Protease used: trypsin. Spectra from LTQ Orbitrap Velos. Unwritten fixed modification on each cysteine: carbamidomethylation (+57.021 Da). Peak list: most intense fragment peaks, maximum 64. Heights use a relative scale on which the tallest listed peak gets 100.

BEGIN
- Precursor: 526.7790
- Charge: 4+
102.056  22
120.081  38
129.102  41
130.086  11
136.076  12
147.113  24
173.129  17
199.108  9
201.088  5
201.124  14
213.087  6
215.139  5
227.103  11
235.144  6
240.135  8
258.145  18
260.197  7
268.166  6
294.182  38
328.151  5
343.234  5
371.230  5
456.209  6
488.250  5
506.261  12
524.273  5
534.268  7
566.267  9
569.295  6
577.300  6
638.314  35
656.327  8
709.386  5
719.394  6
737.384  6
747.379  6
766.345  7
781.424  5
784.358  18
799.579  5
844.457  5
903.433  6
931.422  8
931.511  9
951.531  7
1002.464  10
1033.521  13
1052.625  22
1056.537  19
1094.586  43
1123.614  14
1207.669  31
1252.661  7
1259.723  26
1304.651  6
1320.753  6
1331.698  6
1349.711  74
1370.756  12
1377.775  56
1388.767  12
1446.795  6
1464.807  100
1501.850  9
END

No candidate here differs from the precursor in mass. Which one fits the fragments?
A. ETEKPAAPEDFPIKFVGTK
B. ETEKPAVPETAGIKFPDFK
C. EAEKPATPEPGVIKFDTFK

Answer: B
The counts of b and y ions that match are 2 for A, 9 for B and 3 for C.

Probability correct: 99%
What each peak is: y1 = 147.113 | y2 = 294.182 | y4 = 506.261 | y6 = 781.424 | y8 = 951.531 | y10 = 1123.614 | y11 = 1252.661 | y12 = 1349.711 | b6 = 656.327 | y1-H2O = 129.102 | y1-NH3 = 130.086 | y4-H2O = 488.250 | y12-H2O = 1331.698 | b2-H2O = 213.087 | b6-H2O = 638.314 | b7-H2O = 737.384 | a1 = 102.056 | internal PAV = 268.166 | internal PET = 328.151 | internal PETAG = 456.209 | internal PETAGI = 569.295 | imm(F) = 120.081